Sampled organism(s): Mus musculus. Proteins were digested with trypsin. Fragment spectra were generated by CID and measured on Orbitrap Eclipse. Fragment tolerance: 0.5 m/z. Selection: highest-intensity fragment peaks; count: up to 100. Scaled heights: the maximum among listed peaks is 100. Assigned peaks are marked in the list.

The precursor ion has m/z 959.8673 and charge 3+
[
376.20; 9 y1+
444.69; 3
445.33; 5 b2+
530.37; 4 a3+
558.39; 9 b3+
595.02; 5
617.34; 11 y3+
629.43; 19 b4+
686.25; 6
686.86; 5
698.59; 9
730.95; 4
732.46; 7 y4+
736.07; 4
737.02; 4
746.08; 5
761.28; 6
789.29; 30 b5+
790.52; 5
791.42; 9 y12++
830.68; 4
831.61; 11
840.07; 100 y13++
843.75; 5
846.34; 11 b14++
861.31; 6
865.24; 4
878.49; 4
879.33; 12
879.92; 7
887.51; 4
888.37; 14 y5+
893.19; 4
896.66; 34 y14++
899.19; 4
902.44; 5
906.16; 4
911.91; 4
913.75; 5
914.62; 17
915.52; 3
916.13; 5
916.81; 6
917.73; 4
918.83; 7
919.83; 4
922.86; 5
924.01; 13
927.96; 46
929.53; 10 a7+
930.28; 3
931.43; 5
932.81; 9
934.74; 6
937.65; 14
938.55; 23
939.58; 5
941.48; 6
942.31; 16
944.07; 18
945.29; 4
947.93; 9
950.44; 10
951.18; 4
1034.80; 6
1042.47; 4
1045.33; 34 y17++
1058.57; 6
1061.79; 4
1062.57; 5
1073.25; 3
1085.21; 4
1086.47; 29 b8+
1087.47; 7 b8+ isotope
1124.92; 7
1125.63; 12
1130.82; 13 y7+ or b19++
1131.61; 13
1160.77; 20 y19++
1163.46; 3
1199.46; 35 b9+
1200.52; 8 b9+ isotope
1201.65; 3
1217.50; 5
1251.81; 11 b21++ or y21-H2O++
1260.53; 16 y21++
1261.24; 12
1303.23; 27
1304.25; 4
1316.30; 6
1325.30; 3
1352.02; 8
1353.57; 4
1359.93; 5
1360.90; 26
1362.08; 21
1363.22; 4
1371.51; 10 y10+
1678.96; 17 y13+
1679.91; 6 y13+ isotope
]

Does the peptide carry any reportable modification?
Yes, the peptide bears a TMT 6/10/11-plex tag on the N-terminus, carbamidomethylation on C5 and a TMT 6/10/11-plex tag on K22.

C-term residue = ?
Lysine, i.e. K.

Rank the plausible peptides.
[TMT6plex]-QSLAC[Carbamidomethyl]PAELPPLPSGLERDQIK[TMT6plex] - 0.99